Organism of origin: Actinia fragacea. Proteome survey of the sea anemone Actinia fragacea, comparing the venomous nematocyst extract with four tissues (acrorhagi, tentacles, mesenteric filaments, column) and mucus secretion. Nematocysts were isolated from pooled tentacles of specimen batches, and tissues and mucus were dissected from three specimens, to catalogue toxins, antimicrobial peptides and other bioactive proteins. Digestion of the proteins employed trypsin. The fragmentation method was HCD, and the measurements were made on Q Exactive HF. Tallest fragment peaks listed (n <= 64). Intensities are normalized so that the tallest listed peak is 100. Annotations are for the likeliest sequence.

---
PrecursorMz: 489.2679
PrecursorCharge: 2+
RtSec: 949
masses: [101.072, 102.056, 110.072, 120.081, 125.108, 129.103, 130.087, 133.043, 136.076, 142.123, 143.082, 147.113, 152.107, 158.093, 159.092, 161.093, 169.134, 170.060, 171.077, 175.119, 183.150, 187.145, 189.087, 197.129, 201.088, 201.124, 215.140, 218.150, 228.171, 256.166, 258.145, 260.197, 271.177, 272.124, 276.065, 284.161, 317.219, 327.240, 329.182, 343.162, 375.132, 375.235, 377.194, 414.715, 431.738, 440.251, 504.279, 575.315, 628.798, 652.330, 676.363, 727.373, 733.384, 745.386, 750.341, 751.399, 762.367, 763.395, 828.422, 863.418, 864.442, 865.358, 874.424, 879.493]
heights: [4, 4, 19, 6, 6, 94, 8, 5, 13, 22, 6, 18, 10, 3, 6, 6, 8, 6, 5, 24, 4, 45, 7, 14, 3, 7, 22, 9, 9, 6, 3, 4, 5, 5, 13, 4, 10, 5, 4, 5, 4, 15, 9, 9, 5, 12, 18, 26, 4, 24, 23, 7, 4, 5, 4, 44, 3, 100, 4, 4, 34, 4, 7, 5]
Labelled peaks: 102.056 immonium E, 158.093 y1-NH3, 161.093 internal-TS-CO, 171.077 internal-TS-H2O, 175.119 y1, 187.145 a2, 189.087 internal-TS, 197.129 b2-H2O, 201.088 internal-AE, 201.124 internal-SI, 215.140 b2, 271.177 y2-NH3, 284.161 b3-H2O, 375.235 y3, 504.279 y4, 575.315 y5, 676.363 y6, 745.386 y7-H2O, 763.395 y7, 864.442 y8
Assignment: LTSTAESIR
Conf.: confident, 99%
Bonds covered: 7 of 8; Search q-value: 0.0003; Protein match: Probable aminopeptidase NPEPL1 (LOC116306163, A0A6P8IY42); Measured neutral mass: 976.521 Da; Specificity: one end was not made by the enzyme; Order not shown by the fragments: S7-I8